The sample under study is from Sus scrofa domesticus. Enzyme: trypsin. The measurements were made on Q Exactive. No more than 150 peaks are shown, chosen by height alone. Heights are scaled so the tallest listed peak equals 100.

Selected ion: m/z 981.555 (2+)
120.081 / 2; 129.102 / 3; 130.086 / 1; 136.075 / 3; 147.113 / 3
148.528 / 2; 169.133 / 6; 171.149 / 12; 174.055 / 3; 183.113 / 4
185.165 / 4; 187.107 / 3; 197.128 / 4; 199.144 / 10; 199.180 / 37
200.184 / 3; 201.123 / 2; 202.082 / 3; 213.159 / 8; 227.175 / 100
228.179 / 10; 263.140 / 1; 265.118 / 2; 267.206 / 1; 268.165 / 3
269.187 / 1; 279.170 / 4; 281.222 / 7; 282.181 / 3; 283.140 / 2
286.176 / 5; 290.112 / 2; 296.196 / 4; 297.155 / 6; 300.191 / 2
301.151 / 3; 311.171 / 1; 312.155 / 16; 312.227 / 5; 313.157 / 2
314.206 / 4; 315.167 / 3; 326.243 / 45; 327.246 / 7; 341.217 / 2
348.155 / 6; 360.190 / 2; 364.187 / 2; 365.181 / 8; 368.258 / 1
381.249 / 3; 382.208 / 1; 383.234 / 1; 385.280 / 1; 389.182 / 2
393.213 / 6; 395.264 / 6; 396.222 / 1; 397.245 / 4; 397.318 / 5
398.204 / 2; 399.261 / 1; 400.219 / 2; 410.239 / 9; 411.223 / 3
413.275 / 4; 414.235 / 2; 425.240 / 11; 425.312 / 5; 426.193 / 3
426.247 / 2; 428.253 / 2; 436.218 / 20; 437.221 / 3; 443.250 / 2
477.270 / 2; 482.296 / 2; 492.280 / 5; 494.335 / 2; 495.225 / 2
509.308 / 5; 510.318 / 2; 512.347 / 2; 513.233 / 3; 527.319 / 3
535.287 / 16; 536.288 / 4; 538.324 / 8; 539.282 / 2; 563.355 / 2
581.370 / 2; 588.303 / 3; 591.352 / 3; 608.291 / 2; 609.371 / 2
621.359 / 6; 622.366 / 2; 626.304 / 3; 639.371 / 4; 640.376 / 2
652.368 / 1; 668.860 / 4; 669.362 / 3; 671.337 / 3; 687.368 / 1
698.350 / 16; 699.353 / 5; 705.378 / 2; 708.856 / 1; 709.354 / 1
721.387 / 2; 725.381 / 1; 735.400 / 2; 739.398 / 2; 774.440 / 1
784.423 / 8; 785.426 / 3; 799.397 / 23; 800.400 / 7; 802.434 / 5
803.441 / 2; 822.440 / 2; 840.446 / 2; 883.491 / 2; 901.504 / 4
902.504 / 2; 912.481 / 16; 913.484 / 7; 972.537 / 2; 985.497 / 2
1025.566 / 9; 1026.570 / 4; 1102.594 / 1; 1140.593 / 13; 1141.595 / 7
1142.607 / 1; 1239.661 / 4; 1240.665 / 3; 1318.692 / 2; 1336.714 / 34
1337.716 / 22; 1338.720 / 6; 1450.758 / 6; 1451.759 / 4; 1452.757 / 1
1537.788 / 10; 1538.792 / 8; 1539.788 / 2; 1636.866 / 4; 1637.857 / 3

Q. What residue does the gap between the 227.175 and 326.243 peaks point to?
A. The spacing of 99.068 matches valine (V), whose residue mass is 99.068.

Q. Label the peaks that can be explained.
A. b2 227.175, b3 326.243, a2 199.180, y11 1336.714, y6 799.397, y11 13C 1337.716, y3 436.218, y7 912.481, y5 698.350, int. PVD 312.155, y4 535.287, y9 1140.593, int. VV-CO 171.149, int. PVDI 425.240, y13 1537.788, int. VV 199.144, b2 13C 228.179, y8 1025.566, y2 365.181, int. LV 213.159, y13 13C 1538.792, int. PVDIL 538.324, y6 13C 800.400, y7 13C 913.484, b3 13C 327.246, y9 13C 1141.595, y2-NH3 348.155, y11 13C2 1338.720, int. PV-CO 169.133, y12 1450.758, a4 397.318, y5 13C 699.353, int. VVS 286.176, b4 425.312, int. LVV 312.227, int. PVDILT 639.371, y12 13C 1451.759, y10 1239.661, int. LV-CO 185.165, int. PV 197.128, y8 13C 1026.570, y14 1636.866, y4 13C 536.288, y11(2+) 668.860, y14 13C 1637.857, y1 147.113, int. VSN 301.151, y3 13C 437.221, y11(2+) 13C 669.362, int. SN 202.082, int. VS 187.107, a2 13C 200.184, y1-H2O 129.102, int. VVS-H2O 268.165, Imm-Y 136.075, y10 13C 1240.665, b5-H2O 494.335, int. VSN-H2O 283.140, y13 13C2 1539.788, int. VSNP 398.204, parent-H2O(2+) 972.537, b5 512.347, int. PVDI 13C 426.247, int. VAW(diox) 389.182, int. PVD 13C 313.157, int. TYV 364.187, int. TY 265.118, y11-H2O 1318.692, int. AW(diox) 290.112, int. DILT 443.250, int. LTYV 477.270, int. PVDILT 13C 640.376, int. VVSN 400.219, y1-NH3 130.086, int. NPV 311.171, int. LVVS 399.261, int. YV 263.140, y9 13C2 1142.607, y12 13C2 1452.757

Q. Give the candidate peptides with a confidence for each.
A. LLVVSNPVDILTYVAW(diox)K, probability 90%

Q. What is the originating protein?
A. L-lactate dehydrogenase A chain (LDHA, P00339), residues 133 to 149; it is shared, with other genes numbering 3.

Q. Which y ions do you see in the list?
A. y1, y2, y3, y4, y5, y6, y7, y8, y9, y10, y11, y12, y13 and y14.

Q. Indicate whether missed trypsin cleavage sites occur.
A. Zero.

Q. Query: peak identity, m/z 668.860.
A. The peak at m/z 668.860 is the ion y11(2+), which here means the last 11 residues (PVDILTYVAWK), charge 2+.